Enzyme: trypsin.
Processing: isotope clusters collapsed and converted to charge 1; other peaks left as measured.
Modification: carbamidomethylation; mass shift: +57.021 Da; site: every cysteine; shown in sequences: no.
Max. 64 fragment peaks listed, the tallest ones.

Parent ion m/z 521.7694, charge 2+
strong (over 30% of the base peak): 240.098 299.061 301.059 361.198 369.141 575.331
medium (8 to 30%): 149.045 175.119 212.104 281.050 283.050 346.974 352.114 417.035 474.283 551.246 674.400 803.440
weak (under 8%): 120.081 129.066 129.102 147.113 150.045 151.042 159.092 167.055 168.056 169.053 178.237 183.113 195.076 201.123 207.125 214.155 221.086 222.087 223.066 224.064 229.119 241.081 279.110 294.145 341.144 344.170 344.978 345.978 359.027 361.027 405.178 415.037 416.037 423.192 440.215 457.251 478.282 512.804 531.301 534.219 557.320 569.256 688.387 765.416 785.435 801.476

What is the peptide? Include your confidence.
(-17.03)-QQEVTLWR, probability 99%

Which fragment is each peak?
575.331 is y(4); 240.098 is b(2); 369.141 is b(3); 361.198 is y(2); 803.440 is y(6); 674.400 is y(5); 474.283 is y(3); 175.119 is y(1); 352.114 is b(3)-NH3; 551.246 is b(5)-H2O; 212.104 is a(2); 785.435 is y(6)-H2O; 201.123 is internal VT; 344.170 is y(2)-NH3; 569.256 is b(5); 341.144 is a(3); 183.113 is internal VT-H2O; 159.092 is W immonium; 557.320 is y(4)-H2O; 222.087 is b(2)-H2O; 457.251 is y(3)-NH3; 229.119 is internal EV

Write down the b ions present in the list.
b2, b3 and b5.

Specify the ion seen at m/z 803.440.
You are looking at y(6) at m/z 803.440, which corresponds to the last 6 residues (EVTLWR), charge 1+.

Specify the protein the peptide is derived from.
Vacuolar protein sorting-associated protein 26 (LOC118277035, A0A2H1WUD2, Spodoptera frugiperda), residues 287 to 294 (not unique: other genes encoding it, 1).